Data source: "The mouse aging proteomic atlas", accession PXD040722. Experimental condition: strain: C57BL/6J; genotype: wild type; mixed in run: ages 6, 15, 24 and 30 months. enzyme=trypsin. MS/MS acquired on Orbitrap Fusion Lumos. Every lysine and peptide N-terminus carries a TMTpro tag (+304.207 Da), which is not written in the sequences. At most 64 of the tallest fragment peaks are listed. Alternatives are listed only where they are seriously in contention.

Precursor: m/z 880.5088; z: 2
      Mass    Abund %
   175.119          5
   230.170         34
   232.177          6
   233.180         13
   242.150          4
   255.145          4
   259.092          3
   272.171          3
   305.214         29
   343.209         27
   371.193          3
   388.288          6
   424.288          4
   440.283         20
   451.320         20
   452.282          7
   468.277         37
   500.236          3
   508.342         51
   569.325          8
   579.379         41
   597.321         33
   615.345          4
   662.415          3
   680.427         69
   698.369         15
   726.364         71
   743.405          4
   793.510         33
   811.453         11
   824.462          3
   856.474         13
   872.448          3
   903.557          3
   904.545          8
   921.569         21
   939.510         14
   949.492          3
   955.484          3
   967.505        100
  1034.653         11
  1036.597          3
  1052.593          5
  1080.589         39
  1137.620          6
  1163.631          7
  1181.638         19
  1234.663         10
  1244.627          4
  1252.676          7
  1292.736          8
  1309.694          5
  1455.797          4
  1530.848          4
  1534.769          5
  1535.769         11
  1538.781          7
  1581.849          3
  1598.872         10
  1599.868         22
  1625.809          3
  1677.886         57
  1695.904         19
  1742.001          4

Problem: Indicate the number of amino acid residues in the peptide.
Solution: The peptide has 10 residues.

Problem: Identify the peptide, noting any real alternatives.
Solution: {"YEELQITAGK": 0.99}

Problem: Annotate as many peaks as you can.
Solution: b5+ at 967.505; b3+ at 726.364; y4+ at 680.427; y2+ at 508.342; y3+ at 579.379; b6+ at 1080.589; b1+ at 468.277; y5+ at 793.510; b2+ at 597.321; tag ion at 305.214; y6+ at 921.569; a1+ at 440.283; y1+ at 451.320; b7+ at 1181.638; a3+ at 698.369; a5+ at 939.510; y7+ at 1034.653; b8-H2O+ at 1234.663; y6-NH3+ at 904.545; a2+ at 569.325; y9+ at 1292.736; b7-H2O+ at 1163.631; y6-H2O++ at 452.282; b8+ at 1252.676; a6+ at 1052.593; b9+ at 1309.694; internal LQ at 242.150; internal ELQ at 371.193; y6-H2O+ at 903.557; b5-H2O+ at 949.492; internal EE at 259.092; internal EELQ at 500.236; y4-H2O+ at 662.415